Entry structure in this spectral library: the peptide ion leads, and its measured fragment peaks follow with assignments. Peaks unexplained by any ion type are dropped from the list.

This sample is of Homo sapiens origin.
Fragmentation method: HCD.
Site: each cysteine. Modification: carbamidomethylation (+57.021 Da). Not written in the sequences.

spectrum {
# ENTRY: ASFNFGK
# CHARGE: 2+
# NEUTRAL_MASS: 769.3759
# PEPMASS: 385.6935
idx	mz	Rel. Int.	annotation
1	699.343	48	y6
2	681.331	8	y6-H2O
3	612.311	96	y5
4	595.287	7	y5-NH3
5	496.219	2	int. SFNF
6	465.244	74	y4
7	448.217	37	y4-NH3
8	409.185	6	int. FNF
9	351.201	94	y3
10	349.147	8	int. SFN
11	333.192	4	y3-H2O
12	331.139	2	int. SFN-H2O
13	319.139	8	int. NFG
14	306.660	5	y5++
15	298.145	2	y5-NH3++
16	288.134	2	b3-H2O
17	262.117	56	int. FN
18	235.106	10	int. SF
19	234.123	14	int. FN-CO
20	217.096	19	int. SF-H2O
21	207.112	41	int. SF-CO
22	205.097	2	int. FG
23	204.133	56	y2
24	187.107	4	y2-NH3
25	186.123	18	y2-H2O
26	159.076	39	b2
27	147.112	17	y1
28	131.081	64	a2
29	130.086	12	y1-NH3
30	129.102	30	y1-H2O
31	120.080	100	immonium F
}
P(correct): 0.99

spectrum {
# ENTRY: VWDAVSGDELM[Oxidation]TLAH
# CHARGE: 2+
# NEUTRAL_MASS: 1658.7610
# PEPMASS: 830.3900
idx	mz	Rel. Int.	annotation
1	1374.620	8	y13
2	1188.567	8	y11
3	1124.573	6	y11-CH4SO
4	1089.495	37	y10
5	1071.479	8	y10-H2O
6	1025.501	29	y10-CH4SO
7	1002.463	15	y9
8	938.464	10	y9-CH4SO
9	812.392	23	y7-H2O
10	701.364	8	y6
11	588.285	7	y5
12	571.289	8	b5
13	472.223	50	b4
14	444.227	18	a4
15	441.250	10	y4
16	401.185	100	b3
17	373.152	50	int. WDA
18	340.199	11	y3
19	302.115	50	int. WD
20	286.156	35	b2
21	258.163	41	a2
22	227.117	11	y2
23	187.072	14	int. DA
24	171.113	7	int. AV
25	159.092	27	immonium W
26	156.078	26	y1
27	143.119	6	int. AV-CO
28	110.072	13	immonium H
}
P(correct): 0.99